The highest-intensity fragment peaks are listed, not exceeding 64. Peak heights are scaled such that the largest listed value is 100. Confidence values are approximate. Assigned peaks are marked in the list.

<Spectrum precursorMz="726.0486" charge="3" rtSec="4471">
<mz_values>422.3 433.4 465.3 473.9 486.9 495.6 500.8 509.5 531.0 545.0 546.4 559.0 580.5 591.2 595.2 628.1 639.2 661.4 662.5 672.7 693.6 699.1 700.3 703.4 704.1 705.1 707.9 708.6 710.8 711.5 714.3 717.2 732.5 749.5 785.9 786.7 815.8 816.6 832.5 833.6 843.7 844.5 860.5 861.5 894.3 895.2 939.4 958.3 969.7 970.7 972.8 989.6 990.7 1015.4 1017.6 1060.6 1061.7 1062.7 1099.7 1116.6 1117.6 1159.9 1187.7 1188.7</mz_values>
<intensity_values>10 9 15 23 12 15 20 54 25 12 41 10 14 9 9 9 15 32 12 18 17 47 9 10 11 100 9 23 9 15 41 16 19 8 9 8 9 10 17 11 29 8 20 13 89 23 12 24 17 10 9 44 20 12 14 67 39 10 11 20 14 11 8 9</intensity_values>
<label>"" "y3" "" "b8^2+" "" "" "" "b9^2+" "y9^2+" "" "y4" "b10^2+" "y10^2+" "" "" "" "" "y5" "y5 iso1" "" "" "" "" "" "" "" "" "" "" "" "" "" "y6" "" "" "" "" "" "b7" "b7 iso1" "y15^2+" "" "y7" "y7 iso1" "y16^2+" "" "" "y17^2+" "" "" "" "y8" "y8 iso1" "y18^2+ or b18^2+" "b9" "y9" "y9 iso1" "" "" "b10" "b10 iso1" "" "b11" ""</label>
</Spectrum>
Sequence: M[Oxidation]NKTDLINAVAEQADLTK[Carbamidomethyl]K
Conf.: more likely than not
Other possibilities: M[Oxidation]NKTDLINAVAEQADLTKK[Carbamidomethyl], less likely
Neutral mass: 2175.124 Da

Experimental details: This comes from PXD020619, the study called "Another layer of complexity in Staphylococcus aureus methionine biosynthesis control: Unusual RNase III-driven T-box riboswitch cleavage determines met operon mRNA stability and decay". Organism: Staphylococcus aureus subsp. aureus str. Newman. Conditions of this sample: strain: Newman; material: cells; medium: chemically defined medium without methionine; treatment: methionine addition after methionine deprivation; dose: 10 mM methionine; time: 60 min after methionine addition; method: Orbitrap Elite, label-free. The protease here was trypsin. Fragmentation technique: CID. Fragments were measured at unit resolution, so match them within 0.5 m/z.